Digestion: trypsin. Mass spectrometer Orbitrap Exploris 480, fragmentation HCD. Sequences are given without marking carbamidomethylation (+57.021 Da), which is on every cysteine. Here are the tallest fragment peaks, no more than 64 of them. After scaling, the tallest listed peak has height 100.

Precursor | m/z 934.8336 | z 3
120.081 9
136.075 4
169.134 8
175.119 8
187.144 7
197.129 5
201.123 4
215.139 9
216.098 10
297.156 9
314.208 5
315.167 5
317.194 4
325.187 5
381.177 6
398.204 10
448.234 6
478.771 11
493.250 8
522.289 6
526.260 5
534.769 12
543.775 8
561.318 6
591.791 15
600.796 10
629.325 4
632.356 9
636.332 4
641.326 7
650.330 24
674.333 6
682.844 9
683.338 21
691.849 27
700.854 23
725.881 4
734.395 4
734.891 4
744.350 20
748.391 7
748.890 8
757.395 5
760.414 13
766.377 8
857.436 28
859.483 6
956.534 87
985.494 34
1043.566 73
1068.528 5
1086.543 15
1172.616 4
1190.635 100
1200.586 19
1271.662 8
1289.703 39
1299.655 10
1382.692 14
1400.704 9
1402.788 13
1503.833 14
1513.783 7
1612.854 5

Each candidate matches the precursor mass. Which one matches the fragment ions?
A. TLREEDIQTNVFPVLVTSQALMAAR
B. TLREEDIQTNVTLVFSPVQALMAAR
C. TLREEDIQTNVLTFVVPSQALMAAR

Answer: B (TLREEDIQTNVTLVFSPVQALMAAR). Count of matched b and y ions: 20 for A, 33 for B and 25 for C.

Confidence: confident, 99%
Fragment assignments:
m/z 175.12: y1
m/z 317.19: y3
m/z 448.23: y4
m/z 561.32: y5
m/z 632.36: y6
m/z 760.41: y7
m/z 859.48: y8
m/z 956.53: y9
m/z 478.77: y9++
m/z 1043.57: y10
m/z 522.29: y10++
m/z 1190.64: y11
m/z 1289.70: y12
m/z 1402.79: y13
m/z 1503.83: y14
m/z 215.14: b2
m/z 629.33: b5
m/z 315.17: b5++
m/z 744.35: b6
m/z 857.44: b7
m/z 985.49: b8
m/z 493.25: b8++
m/z 1086.54: b9
m/z 543.78: b9++
m/z 1200.59: b10
m/z 600.80: b10++
m/z 1299.66: b11
m/z 650.33: b11++
m/z 1400.70: b12
m/z 700.85: b12++
m/z 1513.78: b13
m/z 757.40: b13++
m/z 1612.85: b14
m/z 1172.62: y11-H2O
m/z 197.13: b2-H2O
m/z 1068.53: b9-H2O
m/z 534.77: b9-H2O++
m/z 591.79: b10-H2O++
m/z 641.33: b11-H2O++
m/z 1382.69: b12-H2O
m/z 691.85: b12-H2O++
m/z 748.39: b13-H2O++
m/z 748.89: b13-NH3++
m/z 187.14: a2
m/z 1271.66: a11
m/z 201.12: internal-VT
m/z 216.10: internal-TN
m/z 314.21: internal-VTL
m/z 325.19: internal-PVQ
m/z 120.08: Imm-F